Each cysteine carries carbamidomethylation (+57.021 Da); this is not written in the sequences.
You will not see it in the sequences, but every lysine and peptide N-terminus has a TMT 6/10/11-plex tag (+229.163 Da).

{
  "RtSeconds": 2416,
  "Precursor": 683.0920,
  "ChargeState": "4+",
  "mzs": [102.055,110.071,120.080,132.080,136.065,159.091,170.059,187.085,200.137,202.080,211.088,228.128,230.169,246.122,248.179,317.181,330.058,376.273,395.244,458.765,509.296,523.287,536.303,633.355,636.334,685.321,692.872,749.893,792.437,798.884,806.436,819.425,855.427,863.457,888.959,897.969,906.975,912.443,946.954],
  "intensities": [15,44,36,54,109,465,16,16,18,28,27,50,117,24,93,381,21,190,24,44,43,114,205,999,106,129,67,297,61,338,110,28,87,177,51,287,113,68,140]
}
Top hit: LNHRPS(ph)EPELNLNSWPCK, probability 99%
PTMs: phosphorylation on S6
Calculated mass: 2728.3562 Da
Intensity explained: 82%
Bonds covered: 8 of 17
Species: Homo sapiens
Precursor neutral mass: 2728.339 Da
Order taken from the database: L1-E9, L10-N11
Fragment ions: 376.27 y1 +K, 536.30 y2 +C, 633.36 y3 +P, 317.18 y3++, 819.43 y4 +W, 685.32 b9++, 798.88 b11++ +LN, 855.43 b12++ +L, 912.44 b13++ +N, 458.77 b6-H3PO4++, 523.29 b7-H3PO4++, 636.33 b9-H3PO4++, 692.87 b10-H3PO4++, 749.89 b11-H3PO4++, 806.44 b12-H3PO4++, 863.46 b13-H3PO4++, 906.98 b14-H3PO4++, 946.95 b14-H2O++, 202.08 internal NS, 102.06 imm. E, 110.07 imm. H, 159.09 imm. W, 230.17 whole tag

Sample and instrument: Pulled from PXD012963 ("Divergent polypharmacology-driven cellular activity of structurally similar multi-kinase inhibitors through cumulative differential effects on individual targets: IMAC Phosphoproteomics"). The sample originates from Homo sapiens. Sample conditions: strain: NCI-H1155; material: cells; health: lung cancer cell line; dose: 1 µM; time: 3 h; extract: IMAC phosphopeptide enrichment; tmt channels: DMSO vehicle, foretinib, cabozantinib (duplicates each). Cleavage enzyme: trypsin. Note that the instrument was Q Exactive.